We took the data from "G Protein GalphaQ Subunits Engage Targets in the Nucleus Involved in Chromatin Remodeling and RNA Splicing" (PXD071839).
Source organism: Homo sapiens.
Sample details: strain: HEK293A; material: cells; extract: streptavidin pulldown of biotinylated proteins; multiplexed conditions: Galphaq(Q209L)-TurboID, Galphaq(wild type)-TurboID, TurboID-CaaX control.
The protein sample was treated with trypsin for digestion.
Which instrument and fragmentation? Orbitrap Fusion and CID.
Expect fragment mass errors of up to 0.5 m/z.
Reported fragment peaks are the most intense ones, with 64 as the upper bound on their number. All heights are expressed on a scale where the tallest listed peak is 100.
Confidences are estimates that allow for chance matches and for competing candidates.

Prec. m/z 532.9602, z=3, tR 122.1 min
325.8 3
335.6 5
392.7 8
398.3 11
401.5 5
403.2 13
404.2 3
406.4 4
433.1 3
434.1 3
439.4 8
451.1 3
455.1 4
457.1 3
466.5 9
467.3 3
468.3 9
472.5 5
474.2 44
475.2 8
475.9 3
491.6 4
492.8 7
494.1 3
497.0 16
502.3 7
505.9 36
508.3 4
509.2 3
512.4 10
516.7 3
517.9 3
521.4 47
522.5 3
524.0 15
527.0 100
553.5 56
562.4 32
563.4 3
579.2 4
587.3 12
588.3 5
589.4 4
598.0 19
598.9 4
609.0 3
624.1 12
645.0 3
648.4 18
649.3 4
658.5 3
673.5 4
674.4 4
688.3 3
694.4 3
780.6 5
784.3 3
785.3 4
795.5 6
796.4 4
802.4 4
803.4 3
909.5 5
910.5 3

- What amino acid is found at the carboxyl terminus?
  It is arginine (R).

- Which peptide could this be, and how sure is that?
  (tmtpro)-ETLFNTLANNR
Match confidence: 99%

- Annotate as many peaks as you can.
  398.3 is b4²⁺, 403.2 is y3, 404.2 is y3+i, 474.2 is y4, 497.0 is b6-H2O²⁺, 505.9 is b6²⁺, 527.0 is precursor-H2O³⁺, 553.5 is b7-H2O²⁺, 562.4 is b7²⁺, 587.3 is y5, 588.3 is y5+i, 598.0 is b8²⁺, 648.4 is b3, 649.3 is b3+i, 688.3 is y6, 795.5 is b4, 796.4 is b4+i, 802.4 is y7, 909.5 is b5, 910.5 is b5+i

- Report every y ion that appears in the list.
  y3, y4, y5, y6 and y7.

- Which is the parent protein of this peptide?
  Nuclear pore complex protein Nup214 (NUP214, P35658), residues 855 to 865.